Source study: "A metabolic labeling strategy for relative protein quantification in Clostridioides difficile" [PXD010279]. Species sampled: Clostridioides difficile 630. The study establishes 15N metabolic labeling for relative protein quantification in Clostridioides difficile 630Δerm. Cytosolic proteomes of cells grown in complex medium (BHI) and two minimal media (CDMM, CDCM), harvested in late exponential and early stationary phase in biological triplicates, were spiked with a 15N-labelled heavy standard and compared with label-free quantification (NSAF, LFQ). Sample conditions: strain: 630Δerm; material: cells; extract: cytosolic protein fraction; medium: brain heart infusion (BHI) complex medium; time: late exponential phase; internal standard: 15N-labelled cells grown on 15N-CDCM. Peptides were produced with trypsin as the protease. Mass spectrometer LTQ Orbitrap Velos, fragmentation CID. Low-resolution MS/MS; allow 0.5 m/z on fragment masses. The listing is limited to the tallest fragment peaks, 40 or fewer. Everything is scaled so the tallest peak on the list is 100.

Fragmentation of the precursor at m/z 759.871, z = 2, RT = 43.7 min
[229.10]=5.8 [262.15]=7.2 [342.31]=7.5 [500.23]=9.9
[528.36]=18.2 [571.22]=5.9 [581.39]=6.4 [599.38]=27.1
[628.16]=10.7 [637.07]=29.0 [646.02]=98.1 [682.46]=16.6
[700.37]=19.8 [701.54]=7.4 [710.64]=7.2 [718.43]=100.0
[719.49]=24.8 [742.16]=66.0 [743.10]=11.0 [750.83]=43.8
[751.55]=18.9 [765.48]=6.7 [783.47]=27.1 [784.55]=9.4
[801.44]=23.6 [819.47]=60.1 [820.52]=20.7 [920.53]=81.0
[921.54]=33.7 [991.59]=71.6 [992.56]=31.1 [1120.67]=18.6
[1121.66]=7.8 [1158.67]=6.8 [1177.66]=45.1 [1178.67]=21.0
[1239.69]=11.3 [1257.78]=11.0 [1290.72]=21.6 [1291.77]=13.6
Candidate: VELGEATTPEMVDK (prob. 0.99)
Modifications: none
Theoretical neutral mass: 1517.7283 Da
Explained intensity: 88%
Taxon: Clostridioides difficile
Observed mass: 1517.727 Da
Order taken from the database: P9-M11, D13-K14
Peak identities: y6 at 718.43 | y12++ at 646.02 | y8 at 920.53 | y9 at 991.59 | y7 at 819.47 | y11 at 1177.66 | prec-H2O++ at 750.83 | y8 isotope at 921.54 | y9 isotope at 992.56 | y12-H2O++ at 637.07 | b8-H2O at 783.47 | b6 at 599.38 | y6 isotope at 719.49 | b8 at 801.44 | y12 at 1290.72 | y11 isotope at 1178.67 | y7 isotope at 820.52 | b7 or y6-H2O at 700.37 | y10 at 1120.67 | b5 at 528.36 | b7-H2O at 682.46 | y12 isotope at 1291.77 | b12-H2O at 1239.69 | b12 at 1257.78 | a5 at 500.23 | b8-H2O isotope at 784.55 | y10 isotope at 1121.66 | b3 at 342.31 | y2 at 262.15 | y13++ at 710.64 | b11 at 1158.67 | b6-H2O at 581.39 | b2 at 229.10